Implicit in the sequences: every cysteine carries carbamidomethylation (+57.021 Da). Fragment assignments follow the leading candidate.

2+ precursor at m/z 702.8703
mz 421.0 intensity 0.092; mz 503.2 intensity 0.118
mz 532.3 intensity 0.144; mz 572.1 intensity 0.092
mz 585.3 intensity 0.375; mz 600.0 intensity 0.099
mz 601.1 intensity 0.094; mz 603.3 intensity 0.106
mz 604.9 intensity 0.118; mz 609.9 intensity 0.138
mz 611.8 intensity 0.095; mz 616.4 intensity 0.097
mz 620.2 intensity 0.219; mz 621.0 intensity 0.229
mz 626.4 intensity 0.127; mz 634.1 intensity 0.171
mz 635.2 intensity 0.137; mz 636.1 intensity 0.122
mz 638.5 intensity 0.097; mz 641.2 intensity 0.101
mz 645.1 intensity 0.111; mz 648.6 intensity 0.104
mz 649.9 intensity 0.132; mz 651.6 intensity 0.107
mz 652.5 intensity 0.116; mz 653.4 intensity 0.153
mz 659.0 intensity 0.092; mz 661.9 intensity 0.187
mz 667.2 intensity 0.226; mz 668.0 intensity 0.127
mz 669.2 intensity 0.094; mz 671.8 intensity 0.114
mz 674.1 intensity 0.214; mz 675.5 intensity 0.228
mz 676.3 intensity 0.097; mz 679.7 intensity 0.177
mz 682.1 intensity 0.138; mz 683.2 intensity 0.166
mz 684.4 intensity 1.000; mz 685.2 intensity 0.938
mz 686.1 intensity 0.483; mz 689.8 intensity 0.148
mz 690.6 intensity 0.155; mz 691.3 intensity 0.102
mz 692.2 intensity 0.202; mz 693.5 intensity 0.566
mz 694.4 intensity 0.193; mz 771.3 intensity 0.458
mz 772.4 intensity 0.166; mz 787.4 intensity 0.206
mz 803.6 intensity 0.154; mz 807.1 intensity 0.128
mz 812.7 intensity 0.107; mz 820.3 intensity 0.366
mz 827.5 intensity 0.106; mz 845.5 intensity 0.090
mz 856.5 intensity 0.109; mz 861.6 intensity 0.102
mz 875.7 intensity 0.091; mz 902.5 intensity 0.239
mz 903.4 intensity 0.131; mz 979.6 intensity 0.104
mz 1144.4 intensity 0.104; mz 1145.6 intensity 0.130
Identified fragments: 585.3 y5 | 771.3 y6 +W | 902.5 y7 +M | 503.2 b4 | 634.1 b5 +M | 820.3 b6 +W | 1144.4 y9 or b9 | 693.5 precursor-H2O++ | 772.4 y6 isotope | 903.4 y7 isotope
Suggested sequence: FLELMWPNLNK, 0.90
Molecular formula: C67H101N15O16S; Calculated monoisotopic mass: 1403.7271 Da; Explained intensity: 23%; Bond coverage: 3 of 10; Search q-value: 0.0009; Measured neutral mass: 1403.726 Da

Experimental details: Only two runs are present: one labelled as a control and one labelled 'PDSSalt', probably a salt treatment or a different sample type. The enzyme used for digestion was trypsin. Fragmentation | CID. Fragment tolerance: 0.5 m/z.